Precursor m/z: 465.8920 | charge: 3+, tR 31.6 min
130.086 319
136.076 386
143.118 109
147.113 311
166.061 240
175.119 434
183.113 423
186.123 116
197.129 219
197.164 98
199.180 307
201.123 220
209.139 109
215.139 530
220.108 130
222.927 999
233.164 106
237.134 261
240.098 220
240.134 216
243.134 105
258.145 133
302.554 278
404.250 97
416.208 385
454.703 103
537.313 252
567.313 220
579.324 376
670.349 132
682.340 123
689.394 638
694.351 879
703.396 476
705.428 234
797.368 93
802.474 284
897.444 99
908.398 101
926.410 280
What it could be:
* LEQVEDDYKEK 99%
Mods: none
Chemical formula: C60H94N14O24
Theoretical neutral mass: 1394.6565 Da
Matched intensity: 25%
Bonds covered: 7 of 10
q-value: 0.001
Order taken from the database: L1-E2, Q3-V4, K9-E10
Matched peaks:
130.086,y1-NH3
136.076,imm(Y)
147.113,y1
215.139,a2
243.134,b2
258.145,y2-H2O
404.250,y3
454.703,y7-H2O²⁺
567.313,y4
682.340,y5
797.368,y6
908.398,y7-H2O
926.410,y7

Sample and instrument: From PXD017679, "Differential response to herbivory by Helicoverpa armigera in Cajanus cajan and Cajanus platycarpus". Species sampled: Cajanus cajan. The sample was digested using trypsin. The instrument used was Q Exactive HF.